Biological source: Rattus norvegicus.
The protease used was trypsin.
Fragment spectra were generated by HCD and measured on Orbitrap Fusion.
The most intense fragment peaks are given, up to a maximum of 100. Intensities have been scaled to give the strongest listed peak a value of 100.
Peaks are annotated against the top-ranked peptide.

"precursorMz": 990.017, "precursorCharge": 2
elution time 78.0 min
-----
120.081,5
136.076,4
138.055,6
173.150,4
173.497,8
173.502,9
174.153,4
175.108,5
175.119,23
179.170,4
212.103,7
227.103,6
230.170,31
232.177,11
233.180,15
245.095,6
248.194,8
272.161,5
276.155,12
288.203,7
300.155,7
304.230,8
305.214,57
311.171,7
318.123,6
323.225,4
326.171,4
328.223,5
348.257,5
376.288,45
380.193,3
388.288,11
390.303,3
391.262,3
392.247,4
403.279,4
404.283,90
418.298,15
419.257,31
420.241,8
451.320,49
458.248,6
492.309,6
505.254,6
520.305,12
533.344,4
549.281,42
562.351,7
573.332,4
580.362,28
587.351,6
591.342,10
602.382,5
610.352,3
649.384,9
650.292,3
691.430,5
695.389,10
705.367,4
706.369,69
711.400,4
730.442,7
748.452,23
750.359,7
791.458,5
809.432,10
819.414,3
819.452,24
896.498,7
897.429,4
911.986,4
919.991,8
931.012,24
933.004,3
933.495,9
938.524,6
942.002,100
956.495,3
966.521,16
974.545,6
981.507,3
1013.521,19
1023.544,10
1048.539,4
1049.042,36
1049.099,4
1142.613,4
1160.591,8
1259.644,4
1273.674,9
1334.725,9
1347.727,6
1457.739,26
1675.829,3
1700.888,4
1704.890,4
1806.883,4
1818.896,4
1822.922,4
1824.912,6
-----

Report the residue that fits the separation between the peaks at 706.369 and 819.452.
The residue matching the gap of 113.083 is leucine or isoleucine (L/I), residue mass 113.084.

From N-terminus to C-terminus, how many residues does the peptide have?
It contains 12 residues.

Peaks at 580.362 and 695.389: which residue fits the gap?
Delta = 115.027; match: aspartate (D) (residue mass 115.027).

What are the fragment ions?
451.32  y1 +K(tmtpro)
580.36  y2 +E
695.39  y3 +D
809.43  y4 +N
956.50  y5 +F
1013.52  y6 +G
1160.59  y7 +F
1273.67  y8 +L
419.26  b1 +(tmtpro)-N
520.31  b2 +T
591.34  b3 +A
706.37  b4 +D
819.45  b5 +L
966.52  b6 +F
1023.54  b7 +G
562.35  y2-H2O
573.33  b3-H2O
391.26  a1
492.31  a2
791.46  a5
938.52  a6
981.51  prec-NH3++
300.16  internal-ADL
120.08  Imm-F
305.21  tag ion

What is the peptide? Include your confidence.
(tmtpro)-NTADLFGFNDEK(tmtpro)
Estimated confidence: near certain

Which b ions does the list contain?
b1, b2, b3, b4, b5, b6 and b7.

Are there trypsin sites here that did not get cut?
No.

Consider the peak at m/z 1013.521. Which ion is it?
The ion y6 accounts for m/z 1013.521: the last 6 residues (GFNDEK), charge 1+.